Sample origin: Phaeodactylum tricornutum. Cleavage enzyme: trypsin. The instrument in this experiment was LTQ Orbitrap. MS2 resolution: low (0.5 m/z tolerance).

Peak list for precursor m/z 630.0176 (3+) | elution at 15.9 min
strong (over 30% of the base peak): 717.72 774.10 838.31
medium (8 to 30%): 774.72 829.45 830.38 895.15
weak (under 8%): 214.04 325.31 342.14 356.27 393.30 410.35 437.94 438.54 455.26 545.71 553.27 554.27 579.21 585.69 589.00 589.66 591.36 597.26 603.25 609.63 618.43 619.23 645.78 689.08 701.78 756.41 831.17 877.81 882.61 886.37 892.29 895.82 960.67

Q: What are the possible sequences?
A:
  VNQIGSISESIDAVKLSK (0.99)

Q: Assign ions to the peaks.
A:
y14^2	717.72
y16^2	838.31
y15^2	774.10
y16-17^2 or y16-18^2	829.45
y17^2	895.15
y11^2	589.00
b4	455.26
b3	342.14
y13^2	689.08
b2	214.04